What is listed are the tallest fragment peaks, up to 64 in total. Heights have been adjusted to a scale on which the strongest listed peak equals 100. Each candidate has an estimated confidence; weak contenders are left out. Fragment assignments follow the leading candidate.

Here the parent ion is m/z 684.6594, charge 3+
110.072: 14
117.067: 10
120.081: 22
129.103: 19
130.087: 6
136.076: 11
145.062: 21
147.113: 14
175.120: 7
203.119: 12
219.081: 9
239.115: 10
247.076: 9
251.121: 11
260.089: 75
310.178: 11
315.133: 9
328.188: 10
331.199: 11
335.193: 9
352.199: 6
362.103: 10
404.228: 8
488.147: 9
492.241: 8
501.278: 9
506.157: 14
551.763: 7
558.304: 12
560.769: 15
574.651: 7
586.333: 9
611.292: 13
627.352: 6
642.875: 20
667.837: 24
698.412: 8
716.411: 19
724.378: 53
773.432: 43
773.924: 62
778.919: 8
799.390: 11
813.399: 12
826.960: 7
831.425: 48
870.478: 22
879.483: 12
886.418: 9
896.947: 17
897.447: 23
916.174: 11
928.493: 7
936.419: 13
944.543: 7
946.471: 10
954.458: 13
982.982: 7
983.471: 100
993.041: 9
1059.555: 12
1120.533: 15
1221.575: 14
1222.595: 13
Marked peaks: 983.471: y9, 260.089: b3, 724.378: y13 2+, 831.425: y15 2+, 667.837: y12 2+, 897.447: y16 2+ isotope, 120.081: Imm-F, 145.062: b2, 129.103: y1-H2O, 896.947: y16 2+, 1120.533: y10, 560.769: y10 2+, 1221.575: y11, 110.072: Imm-H, 147.113: y1, 506.157: b5, 611.292: y11 2+, 954.458: y17 2+, 799.390: y7, 362.103: internal DMD, 117.067: a2, 239.115: internal TH, 328.188: internal DVL, 886.418: y8, 247.076: internal DM, 335.193: y3, 488.147: b5-H2O, 219.081: internal DM-CO, 492.241: y9 2+, 551.763: y10-H2O 2+, 352.199: internal LTH, 130.087: y1-NH3
Best match: SGDMDVLLTHPSFTSESTK
Posterior probability: 99%
Mods: none
Elemental formula: C87H138N22O33S
Error: +2.3 ppm
Intensity explained: 60%
Protein: DNA polymerase beta (POLB, P06746)
Observed mass: 2050.956 Da

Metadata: The sample material stems from Homo sapiens. Fragmentation by HCD.